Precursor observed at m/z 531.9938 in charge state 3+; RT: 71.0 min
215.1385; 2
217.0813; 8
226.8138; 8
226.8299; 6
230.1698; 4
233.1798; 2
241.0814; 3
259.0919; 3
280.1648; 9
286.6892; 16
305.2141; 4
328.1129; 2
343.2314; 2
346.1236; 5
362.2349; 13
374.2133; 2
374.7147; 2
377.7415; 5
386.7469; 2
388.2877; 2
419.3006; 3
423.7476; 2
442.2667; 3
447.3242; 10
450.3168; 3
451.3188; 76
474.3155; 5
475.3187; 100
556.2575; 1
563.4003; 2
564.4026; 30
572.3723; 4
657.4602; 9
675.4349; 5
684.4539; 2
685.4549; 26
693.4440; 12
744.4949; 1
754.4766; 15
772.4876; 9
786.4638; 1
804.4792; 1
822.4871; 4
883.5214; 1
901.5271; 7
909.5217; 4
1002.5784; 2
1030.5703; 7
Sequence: [TMTpro]-GLPLSEEIK[TMTpro], almost certain, 99%
Molecular formula: C60[13C]14H126N12[15N]4O21
Share of listed intensity explained: 81%
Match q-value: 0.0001
Protein's organism: Bdellovibrio bacteriovorus
Order not fixed by the main ion series: none
Labelled peaks: 217.0813 (int. SE), 241.0814 (int. EE-H2O), 259.0919 (int. EE), 305.2141 (tag ion), 328.1129 (int. SEE-H2O), 346.1236 (int. SEE), 362.2349 (b1), 447.3242 (a2), 451.3188 (y1), 475.3187 (b2), 556.2575 (int. PLSEE), 564.4026 (y2), 572.3723 (b3), 657.4602 (a4), 675.4349 (y3-H2O), 685.4549 (b4), 693.4440 (y3), 744.4949 (a5), 754.4766 (b5-H2O), 772.4876 (b5), 804.4792 (y4-H2O), 822.4871 (y4), 883.5214 (b6-H2O), 901.5271 (b6), 909.5217 (y5), 1002.5784 (a7), 1030.5703 (b7)

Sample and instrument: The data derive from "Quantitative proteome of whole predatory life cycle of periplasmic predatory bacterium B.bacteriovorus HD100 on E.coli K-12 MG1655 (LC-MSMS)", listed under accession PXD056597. This one is from Bdellovibrio bacteriovorus HD100. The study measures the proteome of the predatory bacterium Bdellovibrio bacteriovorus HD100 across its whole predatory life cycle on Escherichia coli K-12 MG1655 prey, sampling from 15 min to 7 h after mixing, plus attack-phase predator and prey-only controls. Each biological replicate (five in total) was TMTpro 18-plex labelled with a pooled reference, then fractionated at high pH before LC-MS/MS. The sample: strain: HD100 and K-12 MG1655; material: cell pellet; genotype: wild type; medium: Ca/HEPES buffer. Protease: trypsin. Acquisition was done on Orbitrap Fusion Lumos.